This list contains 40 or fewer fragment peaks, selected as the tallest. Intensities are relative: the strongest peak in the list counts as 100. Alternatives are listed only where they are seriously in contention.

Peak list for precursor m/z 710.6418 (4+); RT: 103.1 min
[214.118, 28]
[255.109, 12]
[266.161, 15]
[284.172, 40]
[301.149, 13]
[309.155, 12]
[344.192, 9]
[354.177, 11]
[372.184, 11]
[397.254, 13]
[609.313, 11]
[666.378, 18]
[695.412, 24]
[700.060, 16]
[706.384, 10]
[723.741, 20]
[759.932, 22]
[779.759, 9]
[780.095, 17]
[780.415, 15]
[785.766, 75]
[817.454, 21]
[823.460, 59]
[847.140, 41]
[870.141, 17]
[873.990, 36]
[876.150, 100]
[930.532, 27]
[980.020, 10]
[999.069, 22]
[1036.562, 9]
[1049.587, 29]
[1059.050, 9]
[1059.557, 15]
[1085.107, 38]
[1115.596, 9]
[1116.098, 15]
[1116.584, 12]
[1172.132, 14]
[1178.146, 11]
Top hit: GGVSALWATHILDEIRPEDGLVILHK (99%)
Modifications: none; Matched intensity: 79%; Source protein: ABC transporter related protein (Pden_0029, A1AY02); Position in protein: 185-210; Protein's organism: Paracoccus denitrificans; Order taken from the database: G1-V3, I15-I23, H25-K26
Fragment matches:
| m/z | ion |
|---|---|
| 876.150 | y23^3+ |
| 785.766 | y20^3+ |
| 823.460 | y21^3+ |
| 847.140 | y22^3+ |
| 284.172 | y2 |
| 1085.107 | y19^2+ |
| 873.990 | y15^2+ |
| 1049.587 | y18^2+ |
| 214.118 | b3 |
| 930.532 | y16^2+ |
| 695.412 | y12^2+ |
| 999.069 | y17^2+ |
| 759.932 | y13^2+ |
| 817.454 | y14^2+ |
| 723.741 | y19^3+ |
| 666.378 | y17^3+ |
| 700.060 | y18^3+ |
| 266.161 | y2-18 |
| 397.254 | y3 |
| 301.149 | b4 |
| 372.184 | b5 |
| 1178.146 | y20^2+ |
| 354.177 | b5-18 |
| 706.384 | p-17^4+ |
| 344.192 | a5 |

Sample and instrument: Sample organism: Paracoccus denitrificans SD1. Digestion was done with trypsin. Measured on Orbitrap Exploris 480 (HCD).